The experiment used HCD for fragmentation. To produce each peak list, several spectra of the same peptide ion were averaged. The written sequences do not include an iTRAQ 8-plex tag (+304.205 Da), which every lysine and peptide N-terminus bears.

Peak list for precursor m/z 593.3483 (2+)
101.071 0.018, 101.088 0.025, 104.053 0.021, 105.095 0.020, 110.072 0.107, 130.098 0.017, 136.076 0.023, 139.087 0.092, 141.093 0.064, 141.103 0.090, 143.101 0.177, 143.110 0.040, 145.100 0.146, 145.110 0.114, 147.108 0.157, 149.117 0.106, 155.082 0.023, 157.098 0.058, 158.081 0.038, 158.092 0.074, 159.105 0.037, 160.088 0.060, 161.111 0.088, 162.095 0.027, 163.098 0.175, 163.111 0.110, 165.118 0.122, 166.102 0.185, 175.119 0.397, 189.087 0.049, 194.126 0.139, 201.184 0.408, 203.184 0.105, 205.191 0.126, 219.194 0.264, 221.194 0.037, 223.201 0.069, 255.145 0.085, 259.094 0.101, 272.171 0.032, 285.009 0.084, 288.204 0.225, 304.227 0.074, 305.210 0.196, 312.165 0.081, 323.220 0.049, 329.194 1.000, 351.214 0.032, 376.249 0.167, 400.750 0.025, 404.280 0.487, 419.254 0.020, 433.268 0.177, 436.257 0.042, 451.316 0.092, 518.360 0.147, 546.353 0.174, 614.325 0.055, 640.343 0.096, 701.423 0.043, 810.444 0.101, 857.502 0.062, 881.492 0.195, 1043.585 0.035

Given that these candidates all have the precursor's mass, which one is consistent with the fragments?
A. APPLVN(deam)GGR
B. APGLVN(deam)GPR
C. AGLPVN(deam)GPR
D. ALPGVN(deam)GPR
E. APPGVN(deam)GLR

AGLPVN(deam)GPR (C).

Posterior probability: 99%
Identified fragments: y3 (329.194) | y1 (175.119) | tag ion (305.210) | b2 (433.268) | b3 (546.353) | b1 (376.249) | a3 (518.360) | y8 (810.444) | y6 (640.343) | y2-NH3 (255.145) | y3-NH3 (312.165) | y1-NH3 (158.092) | b6 (857.502) | y2 (272.171)